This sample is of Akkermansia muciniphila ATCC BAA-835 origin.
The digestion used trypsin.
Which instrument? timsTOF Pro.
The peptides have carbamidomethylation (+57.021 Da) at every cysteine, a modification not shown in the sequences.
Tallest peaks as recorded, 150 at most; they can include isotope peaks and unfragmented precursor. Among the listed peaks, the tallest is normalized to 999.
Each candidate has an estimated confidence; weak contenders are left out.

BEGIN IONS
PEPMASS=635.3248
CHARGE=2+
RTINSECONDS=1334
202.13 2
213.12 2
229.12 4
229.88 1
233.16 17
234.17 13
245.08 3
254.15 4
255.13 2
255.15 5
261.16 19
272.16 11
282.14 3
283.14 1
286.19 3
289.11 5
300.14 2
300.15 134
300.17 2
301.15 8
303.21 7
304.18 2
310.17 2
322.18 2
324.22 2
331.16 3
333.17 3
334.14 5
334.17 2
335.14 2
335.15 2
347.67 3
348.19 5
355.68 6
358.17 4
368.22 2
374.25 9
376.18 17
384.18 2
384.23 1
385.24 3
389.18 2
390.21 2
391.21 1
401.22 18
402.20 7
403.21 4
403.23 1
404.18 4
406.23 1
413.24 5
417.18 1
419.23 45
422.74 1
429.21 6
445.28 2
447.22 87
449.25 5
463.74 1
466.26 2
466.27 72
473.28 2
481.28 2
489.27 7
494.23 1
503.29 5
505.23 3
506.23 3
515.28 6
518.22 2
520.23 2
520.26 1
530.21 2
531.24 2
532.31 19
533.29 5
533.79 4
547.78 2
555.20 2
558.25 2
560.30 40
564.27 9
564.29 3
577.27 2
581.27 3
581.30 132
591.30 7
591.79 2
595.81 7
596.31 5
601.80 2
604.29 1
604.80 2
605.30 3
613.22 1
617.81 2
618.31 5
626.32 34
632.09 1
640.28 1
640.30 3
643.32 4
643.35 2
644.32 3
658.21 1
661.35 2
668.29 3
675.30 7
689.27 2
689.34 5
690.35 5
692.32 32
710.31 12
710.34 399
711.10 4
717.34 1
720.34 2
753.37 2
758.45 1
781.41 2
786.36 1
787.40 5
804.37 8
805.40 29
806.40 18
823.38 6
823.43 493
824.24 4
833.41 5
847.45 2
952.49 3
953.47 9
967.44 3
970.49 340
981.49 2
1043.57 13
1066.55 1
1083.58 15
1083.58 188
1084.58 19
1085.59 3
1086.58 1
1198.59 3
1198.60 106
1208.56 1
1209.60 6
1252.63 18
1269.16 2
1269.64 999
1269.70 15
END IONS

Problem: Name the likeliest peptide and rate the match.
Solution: ADLFLEDYKR (secure, 99%)

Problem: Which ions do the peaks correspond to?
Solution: 229.12 = int DL, 233.16 = int LF-CO, 261.16 = int LF, 272.16 = a3, 282.14 = b3-H2O, 283.14 = b3-H2O 13C, 286.19 = y2-NH3, 300.15 = b3, 303.21 = y2, 355.68 = y5++, 376.18 = int DLF, 403.21 = y6-H2O++, 419.23 = a4, 429.21 = b4-H2O, 447.22 = b4, 466.27 = y3, 489.27 = int DLFL, 503.29 = int LFLE, 505.23 = int FLED, 532.31 = a5, 533.29 = y8-H2O++, 533.79 = y8-H2O++ 13C, 560.30 = b5, 564.27 = y4-NH3, 581.30 = y4, 591.30 = y9-NH3++, 626.32 = prec-H2O++, 689.34 = b6, 710.34 = y5, 786.36 = b7-H2O, 804.37 = b7, 823.43 = y6, 952.49 = y7-H2O, 953.47 = y7-NH3, 967.44 = b8, 970.49 = y7, 1066.55 = y8-NH3, 1083.58 = y8, 1084.58 = y8 13C, 1085.59 = y8 13C2, 1198.60 = y9, 1269.64 = prec

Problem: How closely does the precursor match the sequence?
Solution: Error -4.0 ppm vs. calculated m/z 635.3273.

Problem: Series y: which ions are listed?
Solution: y2, y3, y4, y5, y6, y7, y8 and y9.

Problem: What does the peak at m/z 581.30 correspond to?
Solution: For m/z 581.30, the assignment is y4: the last 4 residues (DYKR), charge 1+.